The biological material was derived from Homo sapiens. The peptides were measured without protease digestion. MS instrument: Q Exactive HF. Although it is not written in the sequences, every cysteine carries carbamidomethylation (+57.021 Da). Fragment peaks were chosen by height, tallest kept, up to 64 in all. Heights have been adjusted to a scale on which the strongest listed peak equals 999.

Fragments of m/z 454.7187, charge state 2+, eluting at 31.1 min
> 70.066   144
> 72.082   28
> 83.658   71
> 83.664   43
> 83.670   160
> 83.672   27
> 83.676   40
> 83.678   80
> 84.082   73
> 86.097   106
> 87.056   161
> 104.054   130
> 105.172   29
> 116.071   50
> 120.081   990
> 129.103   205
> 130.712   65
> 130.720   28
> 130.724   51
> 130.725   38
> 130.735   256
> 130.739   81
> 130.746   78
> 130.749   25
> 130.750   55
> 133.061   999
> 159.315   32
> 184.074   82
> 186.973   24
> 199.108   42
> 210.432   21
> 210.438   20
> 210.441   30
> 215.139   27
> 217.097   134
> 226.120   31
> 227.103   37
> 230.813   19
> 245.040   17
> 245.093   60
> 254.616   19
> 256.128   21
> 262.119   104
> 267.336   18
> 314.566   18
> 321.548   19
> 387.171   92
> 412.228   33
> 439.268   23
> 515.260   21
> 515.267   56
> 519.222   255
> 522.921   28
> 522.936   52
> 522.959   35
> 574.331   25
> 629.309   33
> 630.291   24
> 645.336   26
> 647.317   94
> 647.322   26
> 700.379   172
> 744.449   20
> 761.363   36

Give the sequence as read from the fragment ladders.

Converting the precursor at m/z 454.7187 (2+) to neutral mass gives 907.423 Da.

y-ion series, C-terminus onward, starting at 19.018 (water plus a proton):
y1 133.061: +114.043 = N
y? 519.222: +386.161 = residues not identified by this step
y? 647.317: +128.095 = K
y? 761.363: +114.046 = N
Last y -> MH+ (whole peptide): 147.07 = F

The b-ion series, read from the N-terminus, with a start of 1.007 (one proton):
b2 262.119: +261.112 = tentatively F + N, order unknown
b? 645.336: +383.217 = residues not identified by this step
Interval from the last b ion to the full peptide (MH+ less H2O): 245.08 = tentatively M + N, order unknown

b 645.336 plus y 519.222 differs from the neutral mass plus two protons by 255.12 = residues not identified by this step
b 645.336 plus y 133.061 differs from the neutral mass plus two protons by 131.04 = M

From these steps alone: FNK<255.12>MN.

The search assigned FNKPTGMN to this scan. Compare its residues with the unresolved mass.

255.12 Da is PTG, whose residues add up to 255.122.
Peptide mass: 907.422 Da (calculated).

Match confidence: 0.99
Marked peaks: immonium P at 70.07 | immonium K-NH3 at 84.08 | immonium N at 87.06 | immonium M at 104.05 | immonium F at 120.08 | y1 at 133.06 | internal PT at 199.11 | b2-NH3 at 245.09 | internal PTG at 256.13 | b2 at 262.12 | internal PTGM at 387.17 | y5 at 519.22 | y6-H2O at 629.31 | y6-NH3 at 630.29 | b6 at 645.34 | y6 at 647.32 | y7 at 761.36